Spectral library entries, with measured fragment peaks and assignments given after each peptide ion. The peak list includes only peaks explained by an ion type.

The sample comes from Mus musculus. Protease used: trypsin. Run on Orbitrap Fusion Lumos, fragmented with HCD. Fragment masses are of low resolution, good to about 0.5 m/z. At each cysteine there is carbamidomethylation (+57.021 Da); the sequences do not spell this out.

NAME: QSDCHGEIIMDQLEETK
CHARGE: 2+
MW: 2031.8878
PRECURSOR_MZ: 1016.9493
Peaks
110.10,11 = immonium H
129.26,15 = y1-H2O+
147.21,17 = y1+
230.28,9 = y2-H2O+
248.29,38 = y2+
359.33,22 = y3-H2O+
377.42,26 = y3+
488.38,18 = y4-H2O+ or y8-H2O++
491.20,8 = b4+
506.37,37 = y4+
611.20,23 = b5-NH3+
619.29,24 = y5+
628.26,17 = b5+
668.31,13 = b6-NH3+
685.32,9 = b6+
730.44,10 = y6-NH3+
747.51,31 = y6+
772.01,15 = y13++
797.19,12 = b7-NH3+
1008.43,100 = prec-H2O++
1286.72,10 = b11+
1405.74,11 = y12+
END
Est. probability: 99%